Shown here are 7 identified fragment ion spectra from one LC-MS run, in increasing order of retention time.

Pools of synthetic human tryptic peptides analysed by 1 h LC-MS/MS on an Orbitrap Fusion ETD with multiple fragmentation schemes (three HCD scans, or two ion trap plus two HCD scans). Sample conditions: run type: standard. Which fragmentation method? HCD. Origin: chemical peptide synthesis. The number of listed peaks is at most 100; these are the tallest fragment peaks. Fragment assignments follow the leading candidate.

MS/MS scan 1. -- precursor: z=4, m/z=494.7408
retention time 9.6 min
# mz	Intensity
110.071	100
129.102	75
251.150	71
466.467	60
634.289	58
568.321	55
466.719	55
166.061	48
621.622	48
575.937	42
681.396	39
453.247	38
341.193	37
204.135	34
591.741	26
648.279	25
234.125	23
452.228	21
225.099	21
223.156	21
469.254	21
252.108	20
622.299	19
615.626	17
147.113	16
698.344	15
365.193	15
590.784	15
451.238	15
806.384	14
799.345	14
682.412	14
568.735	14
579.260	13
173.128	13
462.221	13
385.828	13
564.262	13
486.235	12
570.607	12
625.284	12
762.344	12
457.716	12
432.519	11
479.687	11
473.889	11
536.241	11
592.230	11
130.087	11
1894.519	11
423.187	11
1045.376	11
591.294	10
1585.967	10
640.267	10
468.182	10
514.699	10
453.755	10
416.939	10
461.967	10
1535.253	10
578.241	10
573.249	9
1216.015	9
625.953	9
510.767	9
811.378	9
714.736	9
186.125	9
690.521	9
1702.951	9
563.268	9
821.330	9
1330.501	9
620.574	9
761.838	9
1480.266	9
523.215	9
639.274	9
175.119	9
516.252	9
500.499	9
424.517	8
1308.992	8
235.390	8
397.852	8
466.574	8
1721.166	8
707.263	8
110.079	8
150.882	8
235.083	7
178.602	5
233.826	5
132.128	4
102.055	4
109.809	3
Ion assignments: y1 147.113 | y2 204.135 | y3 341.193 | y4 469.254 | y5 568.321 | y6 681.396 | y8(2+) 453.247 | y9(2+) 510.767 | y10(2+) 590.784 | y11(2+) 634.289 | y12(2+) 698.344 | y14(2+) 806.384 | y15(3+) 575.937 | y16(3+) 621.622 | y16(4+) 466.467 | b2 251.150 | b3 365.193 | b4 452.228 | b11(2+) 648.279 | b11(3+) 432.519 | y1-18 129.102 | y1-17 130.087 | y2-18 186.125 | y11-18(2+) 625.284 | b5-18 563.268 | b11-18(2+) 639.274 | a2 223.156 | internal-SH 225.099 | internal-HN 252.108 | internal-HNSE 468.182 | immonium E 102.055 | immonium H 110.071 | y16(4+) iso1 466.719
Suggested sequence: IHNSEKSC(cam)DSHLVQHGK, 0.99
Measured neutral mass: 1974.934 Da; Order taken from the database: S10-H11

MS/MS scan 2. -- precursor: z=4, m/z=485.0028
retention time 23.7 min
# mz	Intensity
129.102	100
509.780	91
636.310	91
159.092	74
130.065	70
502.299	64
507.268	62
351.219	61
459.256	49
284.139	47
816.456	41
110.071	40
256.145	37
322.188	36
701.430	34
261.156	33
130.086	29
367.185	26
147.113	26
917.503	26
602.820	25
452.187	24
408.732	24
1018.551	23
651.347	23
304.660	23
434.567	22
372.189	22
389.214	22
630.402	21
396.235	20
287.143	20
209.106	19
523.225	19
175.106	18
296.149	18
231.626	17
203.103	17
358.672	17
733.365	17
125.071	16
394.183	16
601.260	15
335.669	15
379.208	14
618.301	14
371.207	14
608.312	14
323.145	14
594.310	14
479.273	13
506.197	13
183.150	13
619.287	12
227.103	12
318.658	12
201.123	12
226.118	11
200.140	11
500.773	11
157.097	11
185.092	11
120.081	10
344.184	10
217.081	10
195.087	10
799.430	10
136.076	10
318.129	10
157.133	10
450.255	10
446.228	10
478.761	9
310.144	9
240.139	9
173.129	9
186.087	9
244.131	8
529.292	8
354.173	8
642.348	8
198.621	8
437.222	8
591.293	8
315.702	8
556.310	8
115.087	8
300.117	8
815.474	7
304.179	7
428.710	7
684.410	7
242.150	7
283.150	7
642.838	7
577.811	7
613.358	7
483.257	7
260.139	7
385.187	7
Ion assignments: y1 147.113 | y2 261.156 | y3 389.214 | y4 502.299 | y5(2+) 315.702 | y6 701.430 | y6(2+) 351.219 | y7 816.456 | y7(2+) 408.732 | y8 917.503 | y8(2+) 459.256 | y9 1018.551 | y9(2+) 509.780 | y10(2+) 602.820 | y11(2+) 651.347 | y11(3+) 434.567 | b3 322.188 | b4 379.208 | b5 507.268 | b6 636.310 | b6(2+) 318.658 | b7 733.365 | b7(2+) 367.185 | y1-18 129.102 | y1-17 130.086 | y2-17 244.131 | y3-18 371.207 | y3-17 372.189 | y6-17 684.410 | y7-17 799.430 | y8-18(2+) 450.255 | y9-18(2+) 500.773 | y10-17(2+) 594.310 | y11-17(2+) 642.838 | b3-18 304.179 | b6-18 618.301 | b6-17 619.287 | b6-17(2+) 310.144 | b7-17(2+) 358.672 | a2 157.133 | a5 479.273 | a6 608.312 | internal-TT-28 175.106 | internal-TT-18 185.092 | internal-GQ 186.087 | internal-HG 195.087 | internal-AK 200.140 | internal-TT 203.103 | internal-TD 217.081 | internal-EP 227.103 | internal-IQ 242.150 | internal-PW-28 256.145 | internal-PW 284.139 | internal-TTD-18 300.117 | internal-TTD 318.129 | internal-HGQ 323.145 | internal-PWT 385.187 | internal-AHGQ 394.183 | internal-HGQE 452.187 | internal-PWTTD 601.260 | immonium H 110.071 | immonium W 159.092
Suggested sequence: LAHGQEPWTTDAKIQNK, 0.99
Measured neutral mass: 1935.982 Da; Order taken from the database: L1-H3

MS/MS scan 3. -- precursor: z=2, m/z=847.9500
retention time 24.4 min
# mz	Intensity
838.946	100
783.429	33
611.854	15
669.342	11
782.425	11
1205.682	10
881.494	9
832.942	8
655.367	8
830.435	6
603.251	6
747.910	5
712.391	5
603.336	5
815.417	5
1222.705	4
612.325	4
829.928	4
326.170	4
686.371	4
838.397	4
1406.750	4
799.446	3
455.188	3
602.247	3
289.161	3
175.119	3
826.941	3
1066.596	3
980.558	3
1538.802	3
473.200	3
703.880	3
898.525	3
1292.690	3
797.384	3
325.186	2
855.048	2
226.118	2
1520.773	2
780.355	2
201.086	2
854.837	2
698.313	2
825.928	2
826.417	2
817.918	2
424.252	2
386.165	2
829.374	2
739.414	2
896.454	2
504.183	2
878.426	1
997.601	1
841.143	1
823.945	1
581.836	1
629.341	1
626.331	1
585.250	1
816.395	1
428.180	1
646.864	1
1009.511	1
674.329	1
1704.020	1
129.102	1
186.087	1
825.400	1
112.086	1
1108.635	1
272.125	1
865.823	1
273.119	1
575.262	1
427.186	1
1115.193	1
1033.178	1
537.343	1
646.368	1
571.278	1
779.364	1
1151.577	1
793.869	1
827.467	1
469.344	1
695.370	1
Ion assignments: y1 175.119 | y3 289.161 | y6 629.341 | y7 686.371 | y8 799.446 | y9 898.525 | y10 997.601 | y12 1222.705 | y12(2+) 611.854 | y13(2+) 655.367 | y14(2+) 712.391 | y15(2+) 747.910 | y16(2+) 783.429 | b2 201.086 | b3 272.125 | b4 386.165 | b5 473.200 | b7 698.313 | b8 797.384 | b9 896.454 | b10 1009.511 | b14 1406.750 | b14(2+) 703.880 | b16 1520.773 | y6-17 612.325 | y7-17 669.342 | y8-17 782.425 | y9-17 881.494 | y10-17 980.558 | y11-17 1108.635 | y12-17 1205.682 | y12-17(2+) 603.336 | y13-17 1292.690 | y13-18(2+) 646.368 | y13-17(2+) 646.864 | b5-18 455.188 | b8-18 779.364 | b8-17 780.355 | b9-18 878.426 | b14-17(2+) 695.370 | precursor-18(2+) 838.946 | internal-AN 186.087 | internal-PQ 226.118 | internal-ANS 273.119 | internal-PQV 325.186 | internal-PQVV 424.252 | internal-PQVVL 537.343 | immonium R-17 112.086
Suggested sequence: EAANSPQVVLGPSRGGR, 0.99
Measured neutral mass: 1693.885 Da; Order taken from the database: P6-Q7, P12-R14

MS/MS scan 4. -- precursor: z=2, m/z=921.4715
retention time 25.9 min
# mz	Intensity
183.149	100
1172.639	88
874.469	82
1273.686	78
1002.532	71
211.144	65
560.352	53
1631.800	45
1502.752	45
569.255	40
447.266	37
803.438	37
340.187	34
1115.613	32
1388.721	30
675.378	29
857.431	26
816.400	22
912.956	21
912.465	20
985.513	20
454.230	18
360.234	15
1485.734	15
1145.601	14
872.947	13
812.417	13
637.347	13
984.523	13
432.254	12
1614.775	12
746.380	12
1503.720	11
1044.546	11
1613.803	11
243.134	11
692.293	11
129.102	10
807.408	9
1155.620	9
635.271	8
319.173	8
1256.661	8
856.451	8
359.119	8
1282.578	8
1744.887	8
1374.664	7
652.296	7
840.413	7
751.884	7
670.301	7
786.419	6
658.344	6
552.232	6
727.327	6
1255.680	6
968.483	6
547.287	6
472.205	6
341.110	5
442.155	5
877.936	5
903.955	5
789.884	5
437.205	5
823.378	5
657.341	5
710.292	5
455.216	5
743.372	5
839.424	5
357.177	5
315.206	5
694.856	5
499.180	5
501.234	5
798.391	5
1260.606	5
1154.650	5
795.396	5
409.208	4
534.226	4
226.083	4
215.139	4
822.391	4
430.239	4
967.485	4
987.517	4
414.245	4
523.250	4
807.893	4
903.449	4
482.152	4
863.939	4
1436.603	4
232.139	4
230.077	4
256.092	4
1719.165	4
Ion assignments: y3 360.234 | y4 447.266 | y5 560.352 | y6 675.378 | y7 803.438 | y8 874.469 | y9 1002.532 | y10 1115.613 | y11 1172.639 | y12 1273.686 | y12(2+) 637.347 | y13 1388.721 | y13(2+) 694.856 | y14 1502.752 | y14(2+) 751.884 | y15 1631.800 | y15(2+) 816.400 | y16 1744.887 | y16(2+) 872.947 | b2 211.144 | b3 340.187 | b4 454.230 | b5 569.255 | b6 670.301 | b7 727.327 | b8 840.413 | b9 968.483 | b12 1282.578 | y1-18 129.102 | y4-17 430.239 | y6-17 658.344 | y7-17 786.419 | y8-18 856.451 | y9-18 984.523 | y9-17 985.513 | y11-17 1155.620 | y12-18 1255.680 | y12-17 1256.661 | y14-17 1485.734 | y14-17(2+) 743.372 | y15-18 1613.803 | y15-17 1614.775 | y15-18(2+) 807.408 | y15-17(2+) 807.893 | y16-18(2+) 863.939 | b4-17 437.205 | b5-17 552.232 | b6-18 652.296 | b7-17 710.292 | b8-18 822.391 | b8-17 823.378 | b16-18(2+) 839.424 | a2 183.149 | a8 812.417 | precursor-18(2+) 912.465 | precursor-17(2+) 912.956 | internal-LE-28 215.139 | internal-ND 230.077 | internal-LE 243.134 | internal-END-18 341.110 | internal-LEN 357.177 | internal-END 359.119 | internal-ISGR 414.245 | internal-LEND 472.205
Suggested sequence: PLENDTGLQAQDISGRK, 0.99
Measured neutral mass: 1840.928 Da; Order taken from the database: G15-K17

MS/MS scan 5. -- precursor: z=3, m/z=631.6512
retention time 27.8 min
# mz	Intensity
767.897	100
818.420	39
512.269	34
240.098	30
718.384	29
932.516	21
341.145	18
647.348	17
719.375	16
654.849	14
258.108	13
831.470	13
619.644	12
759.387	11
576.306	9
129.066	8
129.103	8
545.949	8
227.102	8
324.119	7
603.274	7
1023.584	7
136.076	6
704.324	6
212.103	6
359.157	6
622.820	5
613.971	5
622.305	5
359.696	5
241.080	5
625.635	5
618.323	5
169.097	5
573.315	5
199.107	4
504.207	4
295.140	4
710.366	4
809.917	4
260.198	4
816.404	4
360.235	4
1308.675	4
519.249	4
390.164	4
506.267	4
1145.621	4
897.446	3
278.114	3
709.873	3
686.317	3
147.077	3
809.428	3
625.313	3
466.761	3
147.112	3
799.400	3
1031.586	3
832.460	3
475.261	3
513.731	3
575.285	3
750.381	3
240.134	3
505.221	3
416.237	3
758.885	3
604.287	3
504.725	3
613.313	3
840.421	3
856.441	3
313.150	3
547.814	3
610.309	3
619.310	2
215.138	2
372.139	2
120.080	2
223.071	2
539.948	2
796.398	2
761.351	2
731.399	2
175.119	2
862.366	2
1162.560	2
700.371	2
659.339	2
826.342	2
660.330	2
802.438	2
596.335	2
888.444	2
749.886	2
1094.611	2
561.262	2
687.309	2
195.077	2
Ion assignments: y1 147.112 | y3 360.235 | y4 475.261 | y5 576.306 | y6 647.348 | y7 718.384 | y7(2+) 359.696 | y8 831.470 | y8(2+) 416.237 | y9 932.516 | y9(2+) 466.761 | y10 1031.586 | y11 1145.621 | y11(2+) 573.315 | y12 1308.675 | y12(2+) 654.849 | y13(2+) 719.375 | y14(2+) 767.897 | y14(3+) 512.269 | y15(2+) 818.420 | y15(3+) 545.949 | b2 258.108 | b3 359.157 | b7 862.366 | y1-18 129.103 | y7-18 700.371 | y13-18(2+) 710.366 | y14-18(2+) 758.885 | y14-17(2+) 759.387 | y15-17(2+) 809.917 | b2-18 240.098 | b2-17 241.080 | b3-18 341.145 | internal-TP 199.107 | internal-TI 215.138 | internal-PE 227.102 | internal-YN 278.114 | internal-PEY 390.164 | internal-PEYN 504.207 | internal-PEYNV 603.274 | internal-PEYNVT 704.324 | immonium Y 136.076
Suggested sequence: EQTPEYNVTIAATDRGK, 0.99
Measured neutral mass: 1891.932 Da; Order taken from the database: E1-Q2, R15-G16

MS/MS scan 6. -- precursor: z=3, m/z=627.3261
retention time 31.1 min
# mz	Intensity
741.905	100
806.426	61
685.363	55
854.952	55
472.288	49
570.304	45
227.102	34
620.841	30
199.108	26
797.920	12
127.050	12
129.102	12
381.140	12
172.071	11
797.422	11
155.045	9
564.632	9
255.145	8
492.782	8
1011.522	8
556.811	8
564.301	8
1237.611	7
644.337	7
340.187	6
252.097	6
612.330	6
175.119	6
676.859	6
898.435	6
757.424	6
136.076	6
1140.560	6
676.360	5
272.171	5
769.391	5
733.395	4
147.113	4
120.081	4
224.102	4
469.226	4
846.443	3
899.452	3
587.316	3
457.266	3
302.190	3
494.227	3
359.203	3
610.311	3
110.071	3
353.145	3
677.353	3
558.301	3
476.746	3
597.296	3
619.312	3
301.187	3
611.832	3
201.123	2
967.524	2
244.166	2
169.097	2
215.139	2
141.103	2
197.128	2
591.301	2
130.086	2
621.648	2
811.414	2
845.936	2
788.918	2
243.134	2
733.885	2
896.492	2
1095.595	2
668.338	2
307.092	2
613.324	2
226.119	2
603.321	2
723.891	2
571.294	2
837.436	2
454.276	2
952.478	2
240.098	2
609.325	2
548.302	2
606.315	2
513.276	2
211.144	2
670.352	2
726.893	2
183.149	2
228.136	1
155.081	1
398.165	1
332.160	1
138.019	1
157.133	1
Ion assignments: y1 175.119 | y2 272.171 | y3 359.203 | y4 472.288 | y5 587.316 | y6 644.337 | y7 757.424 | y8(2+) 457.266 | y9(2+) 492.782 | y10(2+) 556.811 | y11(2+) 620.841 | y12(2+) 685.363 | y13(2+) 741.905 | y14(2+) 806.426 | y15(2+) 854.952 | y15(3+) 570.304 | b2 172.071 | b4 398.165 | y2-17 255.145 | y4-18 454.276 | y4-17(2+) 228.136 | y8-17 896.492 | y9-17 967.524 | y10-17 1095.595 | y10-17(2+) 548.302 | y11-18(2+) 611.832 | y11-17(2+) 612.330 | y12-18(2+) 676.360 | y13-17(2+) 733.395 | y14-18(2+) 797.422 | y14-17(2+) 797.920 | y15-17(2+) 846.443 | b2-17 155.045 | b3-17 252.097 | b4-17 381.140 | b5-17 494.227 | b11-17(2+) 610.311 | precursor-17(3+) 621.648 | internal-PE-28 199.108 | internal-LS 201.123 | internal-EL-28 215.139 | internal-PE 227.102 | internal-EL 243.134 | internal-PEL 340.187 | internal-PELE 469.226 | y12-18(2+) iso1 676.859
Suggested sequence: GNPELEQQARLGDLSPR, 0.99
Measured neutral mass: 1878.956 Da; Order taken from the database: G1-N2

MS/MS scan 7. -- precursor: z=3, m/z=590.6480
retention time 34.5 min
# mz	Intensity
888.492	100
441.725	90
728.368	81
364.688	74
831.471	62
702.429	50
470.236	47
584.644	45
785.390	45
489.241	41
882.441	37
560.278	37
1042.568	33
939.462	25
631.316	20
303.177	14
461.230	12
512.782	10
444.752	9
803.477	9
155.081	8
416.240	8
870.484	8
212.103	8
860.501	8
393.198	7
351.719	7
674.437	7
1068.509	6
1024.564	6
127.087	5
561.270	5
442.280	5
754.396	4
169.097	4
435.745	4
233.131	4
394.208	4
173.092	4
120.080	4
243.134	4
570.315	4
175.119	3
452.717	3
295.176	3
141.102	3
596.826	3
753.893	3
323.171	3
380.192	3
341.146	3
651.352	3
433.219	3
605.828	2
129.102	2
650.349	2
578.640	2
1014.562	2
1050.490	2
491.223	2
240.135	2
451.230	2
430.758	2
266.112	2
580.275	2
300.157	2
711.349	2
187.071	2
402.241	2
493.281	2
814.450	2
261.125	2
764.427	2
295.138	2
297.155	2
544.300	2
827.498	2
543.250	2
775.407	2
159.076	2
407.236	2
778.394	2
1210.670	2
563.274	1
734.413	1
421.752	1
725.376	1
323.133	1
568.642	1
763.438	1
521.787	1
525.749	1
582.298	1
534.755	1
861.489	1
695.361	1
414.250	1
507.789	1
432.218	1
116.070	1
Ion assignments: y1 175.119 | y2 303.177 | y3 432.218 | y4 489.241 | y5 560.278 | y6 631.316 | y7 728.368 | y7(2+) 364.688 | y8 785.390 | y8(2+) 393.198 | y9 882.441 | y9(2+) 441.725 | y10 939.462 | y10(2+) 470.236 | y11 1068.509 | y11(2+) 534.755 | b4 442.280 | b5(2+) 295.176 | b6 702.429 | b6(2+) 351.719 | b7 831.471 | b7(2+) 416.240 | b8 888.492 | b8(2+) 444.752 | b9(2+) 493.281 | b10 1042.568 | b10(2+) 521.787 | b11(2+) 570.315 | b12(2+) 605.828 | y5-17 543.250 | y10-18(2+) 461.230 | y11-18 1050.490 | y11-18(2+) 525.749 | y12-18(2+) 582.298 | b2-17(2+) 127.087 | b7-17 814.450 | b7-18(2+) 407.236 | b8-18 870.484 | b8-18(2+) 435.745 | b10-18 1024.564 | b10-18(2+) 512.782 | b12-18(2+) 596.826 | b15-18(2+) 725.376 | a6 674.437 | a7 803.477 | a8 860.501 | precursor-18(3+) 584.644 | internal-PA-28 141.102 | internal-GP 155.081 | internal-EG-28 159.076 | internal-PA 169.097 | internal-TA 173.092 | internal-EG 187.071 | internal-GPG 212.103 | internal-PAA 240.135 | internal-LE 243.134 | internal-GPAA 297.155 | internal-LEG 300.157 | internal-PGPA 323.171 | internal-EGPG 341.146 | internal-PGPAA 394.208 | internal-PGPAAG 451.230 | immonium F 120.080
Suggested sequence: RLTAFLEGPGPAAGEQR, 0.99
Measured neutral mass: 1768.922 Da; Order taken from the database: R1-A4